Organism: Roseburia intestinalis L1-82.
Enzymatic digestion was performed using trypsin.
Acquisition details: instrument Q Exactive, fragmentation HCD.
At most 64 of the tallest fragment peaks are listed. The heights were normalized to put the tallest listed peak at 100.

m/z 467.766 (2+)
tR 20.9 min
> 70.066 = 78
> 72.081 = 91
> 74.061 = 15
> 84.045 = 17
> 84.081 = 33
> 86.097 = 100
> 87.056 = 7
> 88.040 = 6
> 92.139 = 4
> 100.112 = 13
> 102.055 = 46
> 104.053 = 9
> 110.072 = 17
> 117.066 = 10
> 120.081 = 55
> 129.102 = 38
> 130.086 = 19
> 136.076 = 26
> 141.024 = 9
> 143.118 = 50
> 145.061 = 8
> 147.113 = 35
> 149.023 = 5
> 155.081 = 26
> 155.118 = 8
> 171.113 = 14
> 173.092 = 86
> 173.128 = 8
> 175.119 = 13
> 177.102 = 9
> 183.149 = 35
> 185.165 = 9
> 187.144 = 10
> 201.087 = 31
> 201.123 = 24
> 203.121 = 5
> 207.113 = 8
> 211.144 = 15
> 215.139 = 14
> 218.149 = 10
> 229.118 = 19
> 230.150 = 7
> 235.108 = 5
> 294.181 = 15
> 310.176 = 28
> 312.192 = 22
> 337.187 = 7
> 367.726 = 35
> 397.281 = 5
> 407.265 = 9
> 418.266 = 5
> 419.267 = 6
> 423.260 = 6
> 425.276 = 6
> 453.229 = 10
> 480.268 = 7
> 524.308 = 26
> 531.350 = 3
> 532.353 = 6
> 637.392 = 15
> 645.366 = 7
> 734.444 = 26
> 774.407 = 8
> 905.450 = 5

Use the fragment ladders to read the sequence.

Precursor m/z 467.766 at 2+ works out to 933.517 Da neutral mass.

y ladder from the C-terminus, baseline water + proton = 19.018:
y1 147.113: +128.095 = K
y2 310.176: +163.063 = Y
y3 423.260: +113.084 = L/I
y4 524.308: +101.048 = T
y5 637.392: +113.084 = L/I
y6 734.444: +97.052 = P
Spacing between the final y ion and MH+: 200.08 = perhaps A + E (order unknown)

Reading, N- to C-terminus: {200.08}PLTLYK (unresolved stretches are given as masses). Any L could be I.

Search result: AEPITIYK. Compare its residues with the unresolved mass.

- AE: calculated 200.080, observed 200.08
Total: 933.517 Da calculated, 933.517 Da from the precursor.

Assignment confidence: almost certain, 99%
Fragment annotation:
mz,ion
70.07,imm P
74.06,imm T
84.05,imm E-H2O
84.08,imm K-NH3
86.10,imm L/I
102.06,imm E
129.10,y1-H2O
130.09,y1-NH3
136.08,imm Y
147.11,y1
173.09,a2
201.09,b2
294.18,internal PIT-H2O
310.18,y2
312.19,internal PIT
367.73,y6^2
423.26,y3
425.28,internal PITI
524.31,y4
637.39,y5
734.44,y6